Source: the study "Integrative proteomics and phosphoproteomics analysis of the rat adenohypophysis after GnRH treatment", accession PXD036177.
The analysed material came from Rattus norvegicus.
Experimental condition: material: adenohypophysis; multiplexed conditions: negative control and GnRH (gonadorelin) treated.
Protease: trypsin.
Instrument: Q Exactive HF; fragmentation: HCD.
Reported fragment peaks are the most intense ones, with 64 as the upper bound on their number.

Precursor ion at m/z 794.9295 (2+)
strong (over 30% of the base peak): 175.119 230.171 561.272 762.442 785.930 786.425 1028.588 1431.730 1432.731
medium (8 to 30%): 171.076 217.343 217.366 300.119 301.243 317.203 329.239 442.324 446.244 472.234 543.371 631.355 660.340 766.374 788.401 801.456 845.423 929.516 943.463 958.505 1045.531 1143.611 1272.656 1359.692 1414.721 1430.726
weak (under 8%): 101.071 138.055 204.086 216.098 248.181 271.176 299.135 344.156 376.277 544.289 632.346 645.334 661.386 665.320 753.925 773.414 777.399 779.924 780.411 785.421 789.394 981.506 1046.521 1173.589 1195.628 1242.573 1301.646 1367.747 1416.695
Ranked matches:
- [+229.1629]-SEDVQGISQQIR	almost certain, 99%
Elemental formula: C63[13C]4H114N19[15N]O24
Precursor error: +1.6 ppm
Protein match: Poly [ADP-ribose] polymerase (Parp14, F1LZ05)
Species: Rattus norvegicus
Precursor neutral mass: 1587.844 Da
Order taken from the database: none
Fragment matches: 175.119 y1+ | 631.355 y5+ | 801.456 y7+ | 929.516 y8+ | 1028.588 y9+ | 1143.611 y10+ | 1272.656 y11+ | 317.203 b1+ | 446.244 b2+ | 561.272 b3+ | 660.340 b4+ | 788.401 b5+ | 845.423 b6+ | 958.505 b7+ | 1045.531 b8+ | 1173.589 b9+ | 1301.646 b10+ | 1414.721 b11+ | 271.176 y2-NH3+ | 632.346 a4+ | 785.930 parent-H2O++ | 786.425 parent-NH3++ | 216.098 internal-SQ | 344.156 internal-SQQ | 101.071 immonium Q | 230.171 tag ion